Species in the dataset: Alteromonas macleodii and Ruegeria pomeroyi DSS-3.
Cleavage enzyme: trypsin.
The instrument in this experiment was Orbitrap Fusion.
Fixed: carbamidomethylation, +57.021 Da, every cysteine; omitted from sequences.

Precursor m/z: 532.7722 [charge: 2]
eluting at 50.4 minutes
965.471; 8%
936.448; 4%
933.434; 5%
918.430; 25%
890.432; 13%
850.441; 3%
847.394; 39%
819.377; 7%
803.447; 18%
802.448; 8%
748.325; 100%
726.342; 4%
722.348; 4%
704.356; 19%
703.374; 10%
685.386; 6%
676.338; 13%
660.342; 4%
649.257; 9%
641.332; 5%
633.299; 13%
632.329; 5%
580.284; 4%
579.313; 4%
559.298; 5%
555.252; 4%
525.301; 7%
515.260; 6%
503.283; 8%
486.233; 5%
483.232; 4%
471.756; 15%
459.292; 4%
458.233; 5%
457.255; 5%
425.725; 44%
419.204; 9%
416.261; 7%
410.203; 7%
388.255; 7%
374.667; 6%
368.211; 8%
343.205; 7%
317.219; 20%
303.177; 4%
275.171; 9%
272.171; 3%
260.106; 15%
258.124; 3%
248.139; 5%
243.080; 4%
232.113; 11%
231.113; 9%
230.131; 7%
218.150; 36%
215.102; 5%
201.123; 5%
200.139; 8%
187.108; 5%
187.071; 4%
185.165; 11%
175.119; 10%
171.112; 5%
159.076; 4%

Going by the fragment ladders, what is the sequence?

The 2+ precursor at m/z 532.7722 corresponds to a neutral mass of 1063.530 Da.

y ladder (C-terminus first), start = water + proton (19.018):
y2 218.150: +199.132 = a gap that may be A + K (this step gives no order)
y3 317.219: +99.069 = V
y5 579.313: +262.094 = a gap that may be D + F, or M + M (this step gives no order)
y7 850.441: +271.128 = a gap that may be D + R (this step gives no order)
y8 965.471: +115.030 = D
Between the last y ion and the whole peptide (MH+): 99.07 = V

b ions, from the N-terminus, starting at a proton (1.007):
b2 215.102: +214.095 = a gap that may be D + V (this step gives no order)
b4 486.233: +271.131 = a gap that may be D + R (this step gives no order)
b5 633.299: +147.066 = F
b6 748.325: +115.026 = D
b7 847.394: +99.069 = V
b8 918.430: +71.036 = A
Taking water and the last b ion from MH+ leaves 128.10 = K

Partial sequence: VD(271.131 Da)FDVAK.

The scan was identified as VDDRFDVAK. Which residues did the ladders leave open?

271.131 = DR (calculated 271.128)
Calculated mass 1063.530 Da; observed 1063.530 Da.

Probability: 99%
What each peak is:
- 171.11: int. VA
- 187.11: a2
- 200.14: y2-18
- 201.12: y2-17
- 215.10: b2
- 218.15: y2
- 317.22: y3
- 368.21: y6^2
- 374.67: b6^2
- 419.20: int. DRF
- 425.73: y7^2
- 458.23: a4
- 486.23: b4
- 579.31: y5
- 633.30: b5
- 748.33: b6
- 847.39: b7
- 850.44: y7
- 890.43: a8
- 918.43: b8
- 965.47: y8